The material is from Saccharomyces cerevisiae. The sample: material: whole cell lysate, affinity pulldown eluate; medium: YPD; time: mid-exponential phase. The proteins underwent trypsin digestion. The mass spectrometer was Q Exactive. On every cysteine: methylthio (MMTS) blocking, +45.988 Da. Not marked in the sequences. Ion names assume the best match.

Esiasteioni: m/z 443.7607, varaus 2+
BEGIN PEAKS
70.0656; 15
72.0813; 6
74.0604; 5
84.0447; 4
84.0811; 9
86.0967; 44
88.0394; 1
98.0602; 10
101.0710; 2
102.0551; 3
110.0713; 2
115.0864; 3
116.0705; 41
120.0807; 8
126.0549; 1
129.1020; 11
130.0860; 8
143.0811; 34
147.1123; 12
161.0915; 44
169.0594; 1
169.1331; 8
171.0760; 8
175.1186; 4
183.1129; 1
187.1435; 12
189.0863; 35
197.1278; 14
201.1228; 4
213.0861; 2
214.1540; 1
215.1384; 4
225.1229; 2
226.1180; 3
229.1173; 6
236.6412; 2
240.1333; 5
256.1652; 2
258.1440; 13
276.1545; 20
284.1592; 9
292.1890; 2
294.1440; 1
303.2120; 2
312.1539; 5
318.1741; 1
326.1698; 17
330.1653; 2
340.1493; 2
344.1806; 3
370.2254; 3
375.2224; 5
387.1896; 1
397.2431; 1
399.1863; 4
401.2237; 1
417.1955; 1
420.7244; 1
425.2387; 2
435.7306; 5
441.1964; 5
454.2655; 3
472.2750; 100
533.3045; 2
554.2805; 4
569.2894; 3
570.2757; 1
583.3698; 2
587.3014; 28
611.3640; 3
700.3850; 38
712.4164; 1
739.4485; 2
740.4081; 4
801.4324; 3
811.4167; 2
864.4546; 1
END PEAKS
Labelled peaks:
imm P 70.0656
imm E-18 84.0447
imm K-17 84.0811
imm L/I 86.0967
imm E 102.0551
imm F 120.0807
y1-18 129.1020
y1-17 130.0860
y1 147.1123
y2-18 258.1440
y2 276.1545
y6(2+) 370.2254
b3 401.2237
a5 583.3698
b5 611.3640
a6 712.4164
y6 739.4485
b6 740.4081
Rank 1: FPRPIEK
Chance of being right: 90%
Chemical formula: C42H67N11O10
Theoretical neutral mass: 885.5072 Da
Explained intensity: 24%
Bond coverage: 4 of 6
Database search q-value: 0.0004
Protein match: Histidine biosynthesis trifunctional protein (HIS4, P00815)
Residues: 473-479
Protein's organism: Saccharomyces cerevisiae
Measured neutral mass: 885.507 Da
Order taken from the database: P2-R3, P4-I5